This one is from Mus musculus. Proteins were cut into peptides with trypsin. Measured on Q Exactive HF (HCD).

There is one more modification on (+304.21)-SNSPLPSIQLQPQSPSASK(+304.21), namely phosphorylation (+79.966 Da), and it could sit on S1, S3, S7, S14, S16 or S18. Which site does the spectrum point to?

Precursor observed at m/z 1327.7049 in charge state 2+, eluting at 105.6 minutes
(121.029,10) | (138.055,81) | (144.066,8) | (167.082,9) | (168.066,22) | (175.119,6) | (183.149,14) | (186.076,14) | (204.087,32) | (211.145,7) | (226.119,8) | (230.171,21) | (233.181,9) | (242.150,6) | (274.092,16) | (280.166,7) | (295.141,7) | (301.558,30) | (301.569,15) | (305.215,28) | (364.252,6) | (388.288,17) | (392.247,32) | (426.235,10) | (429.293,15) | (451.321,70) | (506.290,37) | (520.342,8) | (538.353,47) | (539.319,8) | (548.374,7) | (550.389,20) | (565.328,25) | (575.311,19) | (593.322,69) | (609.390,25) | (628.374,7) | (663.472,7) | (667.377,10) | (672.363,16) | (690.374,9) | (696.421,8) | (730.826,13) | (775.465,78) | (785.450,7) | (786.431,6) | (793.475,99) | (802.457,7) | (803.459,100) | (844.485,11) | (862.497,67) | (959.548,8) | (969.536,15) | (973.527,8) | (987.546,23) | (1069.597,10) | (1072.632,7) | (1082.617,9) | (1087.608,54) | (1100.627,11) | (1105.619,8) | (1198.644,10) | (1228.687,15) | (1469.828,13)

S14 bears the modification, and the peptide is (+304.21)-SNSPLPSIQLQPQS(+79.97)PSASK(+304.21). A modification at S14 accounts for y4 at 696.421 and y5 at 793.475, whereas one at S16 does not. There is a fit between y2 at 538.353, y3 at 609.390 and y5 at 793.475 and S14, and none between y2 at 538.353, y3 at 609.390 and y5 at 793.475 and S18. S14 fits b7 at 987.546, b9 at 1228.687 and b11 at 1469.828; the alternative, S7, fails to.

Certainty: 0.99
Annotated peaks:
ion	m/z
internal PL-CO	183.149
internal PL	211.145
internal QP	226.119
internal IQ	242.150
whole tag	305.215
a1	364.252
b1	392.247
internal PSIQ	426.235
y1	451.321
b2	506.290
y2-H2O	520.342
y2	538.353
internal PSIQL	539.319
a3	565.328
b3-H2O	575.311
b3	593.322
y3	609.390
internal PSIQLQ	667.377
b4-H2O	672.363
b4	690.374
y4	696.421
y5-H2O	775.465
b5-H2O	785.450
b5-NH3	786.431
y5	793.475
b5	803.459
y6-H3PO4	862.497
a7	959.548
b7-H2O	969.536
b7	987.546
a8	1072.632
b8-H2O	1082.617
y8-H3PO4	1087.608
b8	1100.627
b9	1228.687
b11	1469.828